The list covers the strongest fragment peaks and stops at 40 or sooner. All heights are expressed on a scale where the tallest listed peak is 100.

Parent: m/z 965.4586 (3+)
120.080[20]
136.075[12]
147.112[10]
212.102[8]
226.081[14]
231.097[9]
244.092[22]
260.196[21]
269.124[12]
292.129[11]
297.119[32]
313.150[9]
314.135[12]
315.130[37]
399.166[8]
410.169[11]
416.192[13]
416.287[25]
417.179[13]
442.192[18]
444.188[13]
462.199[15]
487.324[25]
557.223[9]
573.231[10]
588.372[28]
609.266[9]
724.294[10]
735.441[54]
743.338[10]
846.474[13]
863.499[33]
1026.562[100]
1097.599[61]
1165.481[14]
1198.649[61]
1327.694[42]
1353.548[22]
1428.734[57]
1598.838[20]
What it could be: {"ENAFFDPNTEMGLTETAYQFTAGVLK": "99%"}
PTMs: none
Formula: C130H192N30O43S
Calculated monoisotopic mass: 2893.3480 Da
Error: +2.1 ppm
Explained intensity: 92%
Backbone bonds with an ion: 20 of 25
Neutral mass: 2893.354 Da
Peak labels: imm(F) 120.080, imm(Y) 136.075, y1 147.112, int PN 212.102, b2-H2O 226.081, int TE 231.097, b2 244.092, y2 260.196, int YQ 292.129, b3-H2O 297.119, int PNT 313.150, b3 315.130, int FFD 410.169, y4 416.287, int PNTE 442.192, b4-H2O 444.188, b4 462.199, y5 487.324, int PNTEM 573.231, y6 588.372, b5 609.266, b6 724.294, y7 735.441, y8-NH3 846.474, y8 863.499, y9 1026.562, y10 1097.599, b10 1165.481, y11 1198.649, y12 1327.694, b12 1353.548, y13 1428.734, y15 1598.838

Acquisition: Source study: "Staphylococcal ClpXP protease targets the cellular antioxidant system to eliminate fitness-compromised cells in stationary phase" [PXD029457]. Sample origin: Staphylococcus aureus. Protease for the digest: trypsin. Measured on Orbitrap Fusion Lumos.